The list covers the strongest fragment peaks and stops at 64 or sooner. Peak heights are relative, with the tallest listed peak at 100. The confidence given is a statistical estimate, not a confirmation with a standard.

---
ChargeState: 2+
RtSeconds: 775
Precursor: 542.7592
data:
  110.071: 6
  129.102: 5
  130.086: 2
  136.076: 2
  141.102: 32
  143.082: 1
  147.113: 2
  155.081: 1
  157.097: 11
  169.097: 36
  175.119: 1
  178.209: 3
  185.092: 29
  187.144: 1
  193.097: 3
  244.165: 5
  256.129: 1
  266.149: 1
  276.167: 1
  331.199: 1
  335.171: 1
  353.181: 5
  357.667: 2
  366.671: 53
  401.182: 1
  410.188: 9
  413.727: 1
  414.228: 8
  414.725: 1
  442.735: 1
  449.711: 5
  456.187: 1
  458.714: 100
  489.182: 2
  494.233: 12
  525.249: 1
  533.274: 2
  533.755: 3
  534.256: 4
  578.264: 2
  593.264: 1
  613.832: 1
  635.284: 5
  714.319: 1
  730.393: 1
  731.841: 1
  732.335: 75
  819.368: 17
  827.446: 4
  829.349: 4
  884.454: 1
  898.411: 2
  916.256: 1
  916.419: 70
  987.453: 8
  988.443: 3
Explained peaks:
  458.714 y9++
  732.335 y7
  916.419 y9
  366.671 y7++
  169.097 b2
  141.102 a2
  185.092 int(PS)
  819.368 y8
  494.233 y10++
  157.097 int(PS-CO)
  410.188 y8++
  987.453 y10
  635.284 y6
  129.102 y1-H2O
  244.165 y2
  449.711 y9-H2O++
  353.181 b4
  534.256 p-H2O++ 13C
  533.755 p-H2O++
  988.443 y10 13C
  489.182 int(PGSC[Carbamidomethyl]S)
  147.113 y1
  898.411 y9-H2O
  130.086 y1-NH3
  357.667 y7-H2O++
  578.264 y5
  256.129 int(APS)
  155.081 int(PG)
  335.171 b4-H2O
  401.182 y8-H2O++
  714.319 y7-H2O
  331.199 y3
  266.149 b3
Putative peptide: PAPSPGSC[Carbamidomethyl]SPK
Match confidence: very strong
PTMs: carbamidomethylation on C8
Molecular formula: C45H73N13O16S
Theoretical neutral mass: 1083.5019 Da
Share of listed intensity explained: 91%
Cleavages seen: 9 of 10
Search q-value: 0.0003
Termini: one end was not made by the enzyme

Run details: Sample conditions: run type: standard; material: synthetic tryptic peptide pool. Fragment spectra were generated by HCD and measured on Orbitrap Fusion ETD. The peptides are synthetic standards.